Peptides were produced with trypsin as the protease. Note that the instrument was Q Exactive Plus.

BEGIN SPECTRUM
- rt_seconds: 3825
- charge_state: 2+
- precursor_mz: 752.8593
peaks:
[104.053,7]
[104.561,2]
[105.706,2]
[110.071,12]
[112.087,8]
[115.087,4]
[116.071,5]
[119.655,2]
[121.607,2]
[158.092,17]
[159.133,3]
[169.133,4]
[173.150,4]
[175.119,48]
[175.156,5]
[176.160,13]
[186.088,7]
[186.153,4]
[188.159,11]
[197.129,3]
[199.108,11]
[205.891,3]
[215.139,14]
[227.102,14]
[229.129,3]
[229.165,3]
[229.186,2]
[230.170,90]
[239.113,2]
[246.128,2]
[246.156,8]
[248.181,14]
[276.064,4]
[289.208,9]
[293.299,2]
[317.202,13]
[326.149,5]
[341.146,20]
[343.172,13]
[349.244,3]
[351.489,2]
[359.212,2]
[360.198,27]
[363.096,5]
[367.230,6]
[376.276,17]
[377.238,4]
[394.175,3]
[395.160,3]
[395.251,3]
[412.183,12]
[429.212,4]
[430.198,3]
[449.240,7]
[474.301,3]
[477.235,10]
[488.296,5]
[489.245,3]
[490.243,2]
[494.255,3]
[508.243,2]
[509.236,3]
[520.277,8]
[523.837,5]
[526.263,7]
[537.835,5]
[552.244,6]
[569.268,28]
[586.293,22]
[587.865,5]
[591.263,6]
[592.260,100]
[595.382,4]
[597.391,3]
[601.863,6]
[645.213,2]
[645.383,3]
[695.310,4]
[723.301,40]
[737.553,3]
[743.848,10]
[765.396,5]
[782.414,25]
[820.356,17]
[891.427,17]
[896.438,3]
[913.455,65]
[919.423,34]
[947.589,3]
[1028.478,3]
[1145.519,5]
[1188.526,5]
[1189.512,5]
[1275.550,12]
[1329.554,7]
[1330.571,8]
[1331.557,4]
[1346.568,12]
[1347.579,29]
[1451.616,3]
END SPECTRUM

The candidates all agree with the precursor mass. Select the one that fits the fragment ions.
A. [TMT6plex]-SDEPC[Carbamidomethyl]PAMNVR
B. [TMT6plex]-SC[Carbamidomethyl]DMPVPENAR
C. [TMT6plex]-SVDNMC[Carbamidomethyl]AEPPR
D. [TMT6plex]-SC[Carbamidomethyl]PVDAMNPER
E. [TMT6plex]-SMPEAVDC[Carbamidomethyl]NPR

[TMT6plex]-SC[Carbamidomethyl]DMPVPENAR (B). Match counts for b and y ions: 4 for A, 16 for B, 4 for C, 6 for D and 4 for E.

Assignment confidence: 0.99
Interpreted peaks:
m/z 175.119: y1
m/z 246.156: y2
m/z 360.198: y3
m/z 489.245: y4
m/z 586.293: y5
m/z 782.414: y7
m/z 913.455: y8
m/z 1028.478: y9
m/z 1188.526: y10
m/z 317.202: b1
m/z 477.235: b2
m/z 592.260: b3
m/z 723.301: b4
m/z 820.356: b5
m/z 919.423: b6
m/z 1145.519: b8
m/z 158.092: y1-17
m/z 229.129: y2-17
m/z 343.172: y3-17
m/z 569.268: y5-17
m/z 765.396: y7-17
m/z 896.438: y8-17
m/z 289.208: a1
m/z 449.240: a2
m/z 695.310: a4
m/z 891.427: a6
m/z 743.848: prec-18^2
m/z 169.133: int. PV-28
m/z 186.088: int. NA
m/z 197.129: int. PV
m/z 199.108: int. PE-28
m/z 227.102: int. PE
m/z 276.064: int. C[Carbamidomethyl]D
m/z 341.146: int. PEN
m/z 412.183: int. PENA
m/z 104.053: imm. M
m/z 112.087: imm. R-17
m/z 230.170: tag ion